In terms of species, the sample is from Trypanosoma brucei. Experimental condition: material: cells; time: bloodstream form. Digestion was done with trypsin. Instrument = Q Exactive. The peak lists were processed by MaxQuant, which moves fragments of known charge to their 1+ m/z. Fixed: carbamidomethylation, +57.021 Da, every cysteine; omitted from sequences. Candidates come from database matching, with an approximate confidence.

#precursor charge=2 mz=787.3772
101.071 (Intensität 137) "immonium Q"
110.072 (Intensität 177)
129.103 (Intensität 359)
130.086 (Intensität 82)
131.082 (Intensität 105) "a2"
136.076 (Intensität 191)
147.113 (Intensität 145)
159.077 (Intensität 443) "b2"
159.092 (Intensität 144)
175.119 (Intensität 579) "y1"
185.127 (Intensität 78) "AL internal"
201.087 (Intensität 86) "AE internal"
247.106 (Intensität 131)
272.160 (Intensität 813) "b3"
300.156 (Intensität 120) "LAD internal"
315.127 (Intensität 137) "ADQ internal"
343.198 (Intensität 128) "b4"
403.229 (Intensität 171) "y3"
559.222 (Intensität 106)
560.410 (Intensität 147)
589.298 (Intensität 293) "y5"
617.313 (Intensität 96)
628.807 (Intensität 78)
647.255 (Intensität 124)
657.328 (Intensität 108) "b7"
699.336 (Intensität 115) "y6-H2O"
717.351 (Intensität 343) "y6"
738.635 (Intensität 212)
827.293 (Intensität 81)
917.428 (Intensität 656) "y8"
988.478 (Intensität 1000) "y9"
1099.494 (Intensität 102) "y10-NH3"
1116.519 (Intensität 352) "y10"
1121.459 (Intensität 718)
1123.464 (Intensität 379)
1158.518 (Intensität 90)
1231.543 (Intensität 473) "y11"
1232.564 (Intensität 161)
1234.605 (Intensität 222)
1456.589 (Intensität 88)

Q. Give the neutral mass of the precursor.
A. Mass (neutral) 1572.740 Da, computed as (m/z − 1.00728) × 2.

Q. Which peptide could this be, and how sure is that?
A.
1. SALADQAEAQADLDR: 99%

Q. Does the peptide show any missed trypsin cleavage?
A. It has none.